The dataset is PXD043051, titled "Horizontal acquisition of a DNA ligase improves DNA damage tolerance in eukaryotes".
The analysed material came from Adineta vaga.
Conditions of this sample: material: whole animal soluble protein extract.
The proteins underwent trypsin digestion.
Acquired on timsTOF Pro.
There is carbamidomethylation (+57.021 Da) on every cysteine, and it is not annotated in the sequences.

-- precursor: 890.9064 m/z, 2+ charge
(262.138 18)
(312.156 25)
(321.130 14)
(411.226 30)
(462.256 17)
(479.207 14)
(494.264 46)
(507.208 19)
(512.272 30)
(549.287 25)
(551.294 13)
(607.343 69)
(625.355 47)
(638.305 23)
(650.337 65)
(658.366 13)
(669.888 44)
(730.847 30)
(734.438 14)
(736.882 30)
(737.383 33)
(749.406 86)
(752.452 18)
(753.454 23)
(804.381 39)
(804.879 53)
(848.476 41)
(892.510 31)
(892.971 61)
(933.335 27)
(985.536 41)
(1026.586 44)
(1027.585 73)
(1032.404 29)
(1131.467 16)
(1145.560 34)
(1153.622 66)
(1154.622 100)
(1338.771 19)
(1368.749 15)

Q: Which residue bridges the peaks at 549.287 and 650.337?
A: Gap 101.050: threonine (T), residue mass 101.048.

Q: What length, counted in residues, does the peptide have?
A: Its length is 14 residues.

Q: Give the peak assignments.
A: y2 (262.138) | y4 (462.256) | y5 (549.287) | y6 (650.337) | y7 (749.406) | y8 (848.476) | y9 (985.536) | y10 (1145.560) | y12^2 (730.847) | y13^2 (804.381) | b2 (321.130) | b3 (507.208) | b6 (933.335) | b7 (1032.404) | b8 (1131.467) | a3 (479.207) | y13^2 isotope (804.879)

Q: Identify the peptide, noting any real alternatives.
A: (+42.01)-MFWECHVVTSSIDK
Confidence in the match: 0.99

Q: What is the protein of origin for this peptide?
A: Uncharacterized protein (EDS130_LOCUS31295, A0A815EKZ3, Adineta ricciae), residues 1 to 14.

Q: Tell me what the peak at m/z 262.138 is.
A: m/z 262.138: y2, the last 2 residues (DK), charge 1+.

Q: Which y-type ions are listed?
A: y2, y4, y5, y6, y7, y8, y9, y10, y12 and y13.

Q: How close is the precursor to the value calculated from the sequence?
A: m/z (calc) = 890.9053; error = +1.2 ppm.